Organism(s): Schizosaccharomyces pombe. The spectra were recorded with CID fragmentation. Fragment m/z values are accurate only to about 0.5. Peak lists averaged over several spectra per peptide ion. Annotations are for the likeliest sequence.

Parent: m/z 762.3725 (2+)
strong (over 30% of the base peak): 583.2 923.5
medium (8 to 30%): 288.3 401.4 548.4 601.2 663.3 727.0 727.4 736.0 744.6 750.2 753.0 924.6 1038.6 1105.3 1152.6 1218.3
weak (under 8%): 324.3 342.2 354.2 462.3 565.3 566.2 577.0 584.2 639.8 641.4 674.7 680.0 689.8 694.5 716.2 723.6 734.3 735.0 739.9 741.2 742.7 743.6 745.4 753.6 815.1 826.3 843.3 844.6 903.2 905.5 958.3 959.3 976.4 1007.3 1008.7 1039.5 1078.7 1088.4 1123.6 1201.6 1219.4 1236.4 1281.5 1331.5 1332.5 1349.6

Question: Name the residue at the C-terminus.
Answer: Arginine [R].

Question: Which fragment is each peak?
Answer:
288.3	y2
354.2	b3-H2O
401.4	y3
462.3	y7++
548.4	y4
577.0	y9++
583.2	b5-H2O
601.2	b5
641.4	y10++
663.3	y5
843.3	b7-H2O
905.5	y7-H2O
923.5	y7
924.6	y7 isotope
958.3	b8-H2O
976.4	b8
1038.6	y8
1039.5	y8 isotope
1105.3	b9-H2O
1123.6	b9
1152.6	y9
1236.4	b10
1281.5	y10
1331.5	b11-H2O
1349.6	b11

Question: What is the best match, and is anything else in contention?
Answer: ELENDPYDFLLR [very strong]

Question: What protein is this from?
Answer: TPR repeat-containing protein C19B12.01 (SPAC19B12.01, O36033), residues 485 to 496.

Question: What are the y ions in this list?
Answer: y2, y3, y4, y5, y7, y8, y9 and y10.

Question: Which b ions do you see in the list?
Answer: b5, b8, b9, b10 and b11.